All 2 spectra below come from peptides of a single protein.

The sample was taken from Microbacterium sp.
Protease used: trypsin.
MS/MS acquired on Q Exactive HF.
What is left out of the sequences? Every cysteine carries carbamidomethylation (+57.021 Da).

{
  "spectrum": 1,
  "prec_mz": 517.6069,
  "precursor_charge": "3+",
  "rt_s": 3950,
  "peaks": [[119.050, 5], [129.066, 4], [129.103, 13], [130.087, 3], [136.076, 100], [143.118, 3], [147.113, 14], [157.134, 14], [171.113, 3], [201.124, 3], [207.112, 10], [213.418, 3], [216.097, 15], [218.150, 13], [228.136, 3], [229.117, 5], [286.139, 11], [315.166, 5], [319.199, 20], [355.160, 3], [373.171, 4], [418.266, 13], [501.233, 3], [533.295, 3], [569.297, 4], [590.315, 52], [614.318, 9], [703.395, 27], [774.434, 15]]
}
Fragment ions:
147.113  y1
218.150  y2
319.199  y3
418.266  y4
533.295  y5
590.315  y6
703.395  y7
774.434  y8
216.097  b2
315.166  b3
501.233  b5
614.318  b6
129.103  y1-18
130.087  y1-17
201.124  y2-17
143.118  int. GI-28
171.113  int. GI
229.117  int. VE
286.139  int. VEG
373.171  int. GDVT
136.076  Y immonium
Top hit: TNVEGIYAIGDVTAK - very high

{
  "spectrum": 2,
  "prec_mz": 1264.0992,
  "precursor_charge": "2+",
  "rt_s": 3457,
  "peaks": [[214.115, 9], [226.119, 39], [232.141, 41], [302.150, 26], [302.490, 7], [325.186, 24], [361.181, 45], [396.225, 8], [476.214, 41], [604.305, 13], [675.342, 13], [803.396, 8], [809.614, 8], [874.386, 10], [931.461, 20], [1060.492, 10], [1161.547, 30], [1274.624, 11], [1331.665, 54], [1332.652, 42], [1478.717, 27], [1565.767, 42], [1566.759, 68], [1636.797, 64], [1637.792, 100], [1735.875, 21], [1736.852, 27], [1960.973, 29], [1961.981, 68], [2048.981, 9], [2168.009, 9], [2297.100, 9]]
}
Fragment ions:
232.141  y2
361.181  y3
476.214  y4
604.305  y5
675.342  y6
803.396  y7
931.461  y8
1060.492  y9
1161.547  y10
1274.624  y11
1331.665  y12
1478.717  y13
1565.767  y14
1636.797  y15
1735.875  y16
1960.973  y18
302.150  b3-18
874.386  b8-17
226.119  int. PQ
325.186  int. PQV
396.225  int. PQVA
1566.759  y14 iso1
1637.792  y15 iso1
Top hit: ATFCSPQVASFGLTEQQAKDEGR - very high

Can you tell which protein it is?
Dihydrolipoyl dehydrogenase (lpdA, A0ACD4B9U1, Microbacterium maritypicum).

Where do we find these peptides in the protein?
TNVEGIYAIGDVTAK (300-314), ATFCSPQVASFGLTEQQAKDEGR (349-371).

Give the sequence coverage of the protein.
The peptides include 38 of the 465 residues of the protein (8%).